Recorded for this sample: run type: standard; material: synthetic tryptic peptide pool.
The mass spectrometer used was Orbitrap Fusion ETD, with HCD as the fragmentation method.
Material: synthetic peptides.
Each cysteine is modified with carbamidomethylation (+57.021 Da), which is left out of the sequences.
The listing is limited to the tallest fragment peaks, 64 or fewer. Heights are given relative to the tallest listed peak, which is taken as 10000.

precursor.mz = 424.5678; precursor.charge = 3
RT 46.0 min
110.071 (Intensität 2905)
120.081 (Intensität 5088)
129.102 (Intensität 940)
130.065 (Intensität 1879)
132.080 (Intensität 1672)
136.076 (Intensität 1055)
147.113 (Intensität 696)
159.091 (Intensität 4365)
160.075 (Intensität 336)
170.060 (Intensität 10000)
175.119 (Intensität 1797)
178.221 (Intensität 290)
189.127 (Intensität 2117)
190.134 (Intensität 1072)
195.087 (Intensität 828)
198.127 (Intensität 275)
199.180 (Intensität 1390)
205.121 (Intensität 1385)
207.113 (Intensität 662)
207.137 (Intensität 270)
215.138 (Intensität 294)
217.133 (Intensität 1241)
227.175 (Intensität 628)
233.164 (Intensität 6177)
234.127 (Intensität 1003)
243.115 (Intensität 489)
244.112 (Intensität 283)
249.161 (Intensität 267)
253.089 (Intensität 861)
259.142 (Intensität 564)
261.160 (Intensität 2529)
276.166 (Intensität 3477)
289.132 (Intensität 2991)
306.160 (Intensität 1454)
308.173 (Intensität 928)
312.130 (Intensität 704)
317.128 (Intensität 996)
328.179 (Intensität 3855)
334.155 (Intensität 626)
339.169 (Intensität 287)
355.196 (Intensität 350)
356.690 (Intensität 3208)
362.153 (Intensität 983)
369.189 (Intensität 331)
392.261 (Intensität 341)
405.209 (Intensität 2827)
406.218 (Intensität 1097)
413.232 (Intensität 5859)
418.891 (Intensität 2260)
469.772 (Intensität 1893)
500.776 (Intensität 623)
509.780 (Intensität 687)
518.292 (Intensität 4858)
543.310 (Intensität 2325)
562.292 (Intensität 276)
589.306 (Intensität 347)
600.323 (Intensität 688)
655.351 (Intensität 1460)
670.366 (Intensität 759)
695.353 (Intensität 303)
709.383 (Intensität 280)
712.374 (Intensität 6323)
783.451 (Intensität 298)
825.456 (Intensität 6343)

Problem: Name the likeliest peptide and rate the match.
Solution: WFILGHLETR
Match confidence: 0.99
Other possibilities: none

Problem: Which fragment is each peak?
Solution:
110.07: imm H
120.08: imm F
159.09: imm W
175.12: y1
195.09: internal GH
199.18: internal IL-CO
227.18: internal IL
233.16: internal FI-CO
259.14: y2-NH3
261.16: internal FI
276.17: y2
306.16: a2
308.17: internal LGH
328.18: y5++
334.16: b2
356.69: y6++
405.21: y3
406.22: y3 isotope
413.23: y7++
418.89: parent-NH3+++
469.77: y8++
518.29: y4
543.31: y9++
655.35: y5
695.35: y6-NH3
712.37: y6
825.46: y7

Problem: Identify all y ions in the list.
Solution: y1, y2, y3, y4, y5, y6, y7, y8 and y9.

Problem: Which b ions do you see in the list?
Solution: b2.

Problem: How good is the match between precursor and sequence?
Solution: The error is -0.5 ppm relative to the theoretical m/z of 424.5680.